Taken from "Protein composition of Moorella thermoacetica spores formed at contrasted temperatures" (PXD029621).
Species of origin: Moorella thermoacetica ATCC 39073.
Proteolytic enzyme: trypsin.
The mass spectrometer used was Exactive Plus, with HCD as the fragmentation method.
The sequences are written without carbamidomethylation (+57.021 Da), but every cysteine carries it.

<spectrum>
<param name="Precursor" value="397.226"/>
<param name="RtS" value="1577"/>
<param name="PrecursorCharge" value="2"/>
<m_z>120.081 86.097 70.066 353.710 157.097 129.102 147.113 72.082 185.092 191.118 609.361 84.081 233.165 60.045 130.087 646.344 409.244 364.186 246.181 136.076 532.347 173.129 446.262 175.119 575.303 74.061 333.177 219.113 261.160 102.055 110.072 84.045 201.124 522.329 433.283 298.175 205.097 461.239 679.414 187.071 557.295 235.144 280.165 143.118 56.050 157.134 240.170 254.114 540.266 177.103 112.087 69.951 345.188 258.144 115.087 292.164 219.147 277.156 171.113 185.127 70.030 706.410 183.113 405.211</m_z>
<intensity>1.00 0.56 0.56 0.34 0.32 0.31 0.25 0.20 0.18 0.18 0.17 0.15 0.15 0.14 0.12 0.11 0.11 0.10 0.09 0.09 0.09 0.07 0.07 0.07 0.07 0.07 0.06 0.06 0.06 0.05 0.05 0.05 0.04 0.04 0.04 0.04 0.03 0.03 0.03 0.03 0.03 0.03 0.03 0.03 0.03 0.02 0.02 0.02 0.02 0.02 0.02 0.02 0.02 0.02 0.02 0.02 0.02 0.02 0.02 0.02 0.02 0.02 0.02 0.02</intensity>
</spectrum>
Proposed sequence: SPSIYVK, very strong, 99%
Intensity explained: 60%; Observed mass: 792.437 Da
Labelled peaks:
- a1, 60.045
- imm P, 70.066
- imm V, 72.082
- imm K-NH3, 84.081
- imm L/I, 86.097
- y1-H2O, 129.102
- y1-NH3, 130.087
- imm Y, 136.076
- y1, 147.113
- a2, 157.097
- internal SI-CO, 173.129
- internal SI-H2O, 183.113
- b2, 185.092
- internal SI, 201.124
- y2, 246.181
- b3-H2O, 254.114
- internal IY, 277.156
- internal PSI-H2O, 280.165
- internal PSI, 298.175
- y6 2+, 353.710
- internal SIY, 364.186
- y3, 409.244
- internal PSIY, 461.239
- y4, 522.329
- y5, 609.361
- y6, 706.410